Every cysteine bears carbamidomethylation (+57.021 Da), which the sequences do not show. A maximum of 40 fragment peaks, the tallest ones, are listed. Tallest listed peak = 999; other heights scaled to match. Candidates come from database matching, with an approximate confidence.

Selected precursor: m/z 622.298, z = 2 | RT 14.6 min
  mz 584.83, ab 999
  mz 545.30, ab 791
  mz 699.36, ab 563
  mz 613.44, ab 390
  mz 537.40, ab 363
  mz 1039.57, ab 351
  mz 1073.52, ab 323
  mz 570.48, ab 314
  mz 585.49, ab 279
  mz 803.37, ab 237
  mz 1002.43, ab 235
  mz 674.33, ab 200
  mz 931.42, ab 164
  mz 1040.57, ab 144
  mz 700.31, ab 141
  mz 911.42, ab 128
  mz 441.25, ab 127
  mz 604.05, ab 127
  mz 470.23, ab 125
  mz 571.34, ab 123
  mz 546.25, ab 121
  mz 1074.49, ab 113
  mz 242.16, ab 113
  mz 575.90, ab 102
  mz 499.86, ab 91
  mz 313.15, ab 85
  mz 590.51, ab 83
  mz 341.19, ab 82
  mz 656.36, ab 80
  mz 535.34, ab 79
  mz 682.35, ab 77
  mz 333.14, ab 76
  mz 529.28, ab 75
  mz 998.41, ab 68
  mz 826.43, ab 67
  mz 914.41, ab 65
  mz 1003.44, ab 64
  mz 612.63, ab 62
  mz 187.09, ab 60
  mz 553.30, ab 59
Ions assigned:
ion	m/z
y3 +KEG	333.14
y5 +PD	545.30
y6 +E	674.33
y7 +E	803.37
y8 +Q	931.42
y9 +A	1002.43
y10 +A	1073.52
y10(2+)	537.40
b3 +AVA	242.16
b4 +A	313.15
b5 +Q	441.25
b6 +E	570.48
b7 +E	699.36
b9 +PD	911.42
b10 +K	1039.57
b11(2+) +E	584.83
y2-H2O	187.09
y6-H2O	656.36
y8-NH3	914.41
b6-NH3	553.30
b7-NH3	682.35
p-H2O(2+)	613.44
y5 M+1	546.25
b6 M+1	571.34
b7 M+1	700.31
y9 M+1	1003.44
b10 M+1	1040.57
y10 M+1	1074.49
Peptide: AVAAQEEPDKEG 99%
Calculated mass: 1242.5728 Da | Backbone bonds with an ion: 9 of 11 | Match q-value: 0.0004 | Residues whose order the peaks leave open: A1-V2, P8-D9

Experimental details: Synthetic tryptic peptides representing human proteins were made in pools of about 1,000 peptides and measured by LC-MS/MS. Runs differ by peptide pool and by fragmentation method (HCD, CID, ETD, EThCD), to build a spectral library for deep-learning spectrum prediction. Sample details: run type: standard; material: synthetic tryptic peptide pool. Peptides were fragmented with CID and the spectra were recorded on Orbitrap Fusion ETD. Fragment masses are of low resolution, good to about 0.5 m/z. Source: synthetic peptides.